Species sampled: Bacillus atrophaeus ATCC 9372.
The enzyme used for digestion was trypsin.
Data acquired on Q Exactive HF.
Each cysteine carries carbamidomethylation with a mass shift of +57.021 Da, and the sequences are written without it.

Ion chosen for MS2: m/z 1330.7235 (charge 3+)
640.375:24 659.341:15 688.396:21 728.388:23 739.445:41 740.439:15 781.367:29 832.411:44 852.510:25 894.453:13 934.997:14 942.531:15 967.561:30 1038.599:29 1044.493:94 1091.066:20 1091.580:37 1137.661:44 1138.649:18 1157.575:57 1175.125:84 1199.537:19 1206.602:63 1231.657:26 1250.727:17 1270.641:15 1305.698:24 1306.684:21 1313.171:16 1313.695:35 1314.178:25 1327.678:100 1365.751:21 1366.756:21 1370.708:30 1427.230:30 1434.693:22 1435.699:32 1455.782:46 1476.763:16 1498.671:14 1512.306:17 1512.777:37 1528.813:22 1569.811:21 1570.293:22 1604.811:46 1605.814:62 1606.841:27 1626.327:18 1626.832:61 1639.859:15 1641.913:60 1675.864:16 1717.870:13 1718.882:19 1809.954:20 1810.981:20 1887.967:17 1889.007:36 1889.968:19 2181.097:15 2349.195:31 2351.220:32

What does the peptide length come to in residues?
37 amino acid residues.

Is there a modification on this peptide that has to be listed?
No, none.

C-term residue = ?
Arginine, written R.

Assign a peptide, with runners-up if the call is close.
NKGVQLVLDAVLDYLPAPTDVEAIKGILPDSNEEVVR
Probability correct: 0.99
Close rivals: n/a

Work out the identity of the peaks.
y7 at 832.411; y9 at 1044.493; y10 at 1157.575; y11 at 1270.641; y12 at 1327.678; y13 at 1455.782; y13^2 at 728.388; y15 at 1639.859; y20 at 2181.097; y20^2 at 1091.066; y22 at 2349.195; y22^2 at 1175.125; y23^2 at 1231.657; y24^2 at 1313.171; y25^2 at 1370.708; y26^2 at 1427.230; y27^2 at 1476.763; y28^2 at 1512.306; y29^2 at 1569.811; y30^2 at 1626.327; y31^2 at 1675.864; b6 at 640.375; b7 at 739.445; b8 at 852.510; b9 at 967.561; b10 at 1038.599; b11 at 1137.661; b12 at 1250.727; b13 at 1365.751; b14 at 1528.813; b15 at 1641.913; b22 at 2351.220; b18-H2O at 1889.007; b13 M+1 at 1366.756; y30^2 M+1 at 1626.832

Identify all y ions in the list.
y7, y9, y10, y11, y12, y13, y15, y20, y22, y23, y24, y25, y26, y27, y28, y29, y30 and y31.

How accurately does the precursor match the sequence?
+3.1 ppm, based on a calculated m/z of 1330.7193.

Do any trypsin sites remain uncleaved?
Yes: after K2 and K25 (2 in all).